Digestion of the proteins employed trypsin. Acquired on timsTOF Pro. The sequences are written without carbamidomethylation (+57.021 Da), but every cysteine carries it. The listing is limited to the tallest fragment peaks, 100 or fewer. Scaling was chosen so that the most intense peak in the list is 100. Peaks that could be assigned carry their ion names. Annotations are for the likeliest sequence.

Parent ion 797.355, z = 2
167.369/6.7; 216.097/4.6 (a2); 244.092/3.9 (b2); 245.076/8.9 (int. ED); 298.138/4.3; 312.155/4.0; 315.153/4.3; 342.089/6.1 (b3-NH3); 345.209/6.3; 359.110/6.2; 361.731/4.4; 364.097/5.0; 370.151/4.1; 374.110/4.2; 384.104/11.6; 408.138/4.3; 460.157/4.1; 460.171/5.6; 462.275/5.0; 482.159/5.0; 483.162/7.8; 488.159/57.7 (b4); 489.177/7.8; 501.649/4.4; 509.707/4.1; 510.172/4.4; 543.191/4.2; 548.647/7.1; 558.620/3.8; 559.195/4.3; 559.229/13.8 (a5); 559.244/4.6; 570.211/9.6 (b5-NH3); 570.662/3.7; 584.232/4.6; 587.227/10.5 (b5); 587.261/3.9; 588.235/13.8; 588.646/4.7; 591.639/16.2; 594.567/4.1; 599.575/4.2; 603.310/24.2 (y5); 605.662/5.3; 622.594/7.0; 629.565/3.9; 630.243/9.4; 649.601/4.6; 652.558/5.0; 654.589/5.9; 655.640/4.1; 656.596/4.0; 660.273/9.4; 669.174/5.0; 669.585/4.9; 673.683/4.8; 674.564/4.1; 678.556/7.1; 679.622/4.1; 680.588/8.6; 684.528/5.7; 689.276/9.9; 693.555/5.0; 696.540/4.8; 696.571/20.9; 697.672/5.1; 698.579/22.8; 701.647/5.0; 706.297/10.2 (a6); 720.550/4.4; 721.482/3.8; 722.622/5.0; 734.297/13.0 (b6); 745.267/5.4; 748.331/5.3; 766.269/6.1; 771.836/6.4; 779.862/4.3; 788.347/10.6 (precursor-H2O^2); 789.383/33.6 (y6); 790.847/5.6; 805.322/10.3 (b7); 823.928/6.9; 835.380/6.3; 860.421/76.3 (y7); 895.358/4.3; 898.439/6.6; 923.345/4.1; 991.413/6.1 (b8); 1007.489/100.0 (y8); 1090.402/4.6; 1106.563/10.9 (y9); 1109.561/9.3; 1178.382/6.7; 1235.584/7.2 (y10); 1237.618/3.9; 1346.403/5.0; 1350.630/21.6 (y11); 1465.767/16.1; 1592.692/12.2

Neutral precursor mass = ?
First m/z − 1.00728, then × 2: 1592.695 Da.

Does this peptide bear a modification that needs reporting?
Negative.

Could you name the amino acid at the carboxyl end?
K = lysine.

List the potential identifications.
NEDEVFAWNNEVK (prob. 99%)